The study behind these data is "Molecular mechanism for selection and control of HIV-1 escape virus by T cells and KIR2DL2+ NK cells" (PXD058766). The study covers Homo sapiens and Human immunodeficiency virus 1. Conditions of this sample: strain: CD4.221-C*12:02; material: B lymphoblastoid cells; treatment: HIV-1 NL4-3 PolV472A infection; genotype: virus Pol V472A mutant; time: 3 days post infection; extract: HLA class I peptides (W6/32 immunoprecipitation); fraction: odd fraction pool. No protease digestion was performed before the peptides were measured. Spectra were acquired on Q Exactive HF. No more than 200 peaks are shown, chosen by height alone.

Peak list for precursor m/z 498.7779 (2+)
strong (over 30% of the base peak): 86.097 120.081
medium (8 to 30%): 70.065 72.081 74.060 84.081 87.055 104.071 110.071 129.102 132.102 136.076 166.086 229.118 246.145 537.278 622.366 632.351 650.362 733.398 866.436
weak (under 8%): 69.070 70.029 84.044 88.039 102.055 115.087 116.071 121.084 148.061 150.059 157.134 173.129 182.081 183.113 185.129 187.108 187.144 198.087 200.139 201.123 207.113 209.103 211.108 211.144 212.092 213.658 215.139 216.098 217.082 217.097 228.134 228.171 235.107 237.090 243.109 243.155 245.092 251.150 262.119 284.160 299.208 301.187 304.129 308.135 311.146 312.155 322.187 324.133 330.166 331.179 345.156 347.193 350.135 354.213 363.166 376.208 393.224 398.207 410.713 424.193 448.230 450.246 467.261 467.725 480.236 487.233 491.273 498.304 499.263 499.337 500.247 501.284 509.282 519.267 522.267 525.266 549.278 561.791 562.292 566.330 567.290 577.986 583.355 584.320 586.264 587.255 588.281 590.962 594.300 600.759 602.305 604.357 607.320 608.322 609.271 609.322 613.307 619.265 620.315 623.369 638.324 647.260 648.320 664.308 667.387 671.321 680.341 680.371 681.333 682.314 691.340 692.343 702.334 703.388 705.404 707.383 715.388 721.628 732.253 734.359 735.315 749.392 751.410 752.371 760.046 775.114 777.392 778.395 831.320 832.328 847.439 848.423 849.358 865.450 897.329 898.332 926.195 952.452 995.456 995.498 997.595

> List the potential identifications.
IAHAGSLTNL [high, 99%]

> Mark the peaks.
86.10 L/I immonium | 74.06 T immonium | 733.40 b8-H2O+ | 87.06 N immonium | 110.07 H immonium | 229.12 y2-NH3+ | 246.15 y2+ | 132.10 y1+ | 650.36 b7+ | 537.28 b6+ | 866.44 y9-NH3+ | 622.37 a7+ | 632.35 b7-H2O+ | 201.12 SL internal | 322.19 b3+ | 216.10 TN internal | 519.27 b6-H2O+ | 173.13 SL-CO internal | 751.41 b8+ | 393.22 b4+ | 848.42 b9-NH3+ | 330.17 y3-NH3+ | 228.13 y2-H2O+ | 209.10 AH internal | 183.11 SL-H2O internal | 865.45 b9+ | 398.21 y8-NH3++ | 450.25 b5+ | 157.13 a2+ | 198.09 TN-H2O internal | 185.13 b2+ | 215.14 LT internal | 347.19 y3+ | 847.44 b9-H2O+ | 187.14 LT-CO internal | 376.21 b8++ | 509.28 a6+ | 623.37 a7+ isotope

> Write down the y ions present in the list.
y1, y2 and y3.

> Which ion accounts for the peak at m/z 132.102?
m/z 132.102 = y1+; the last residue (L), charge 1+.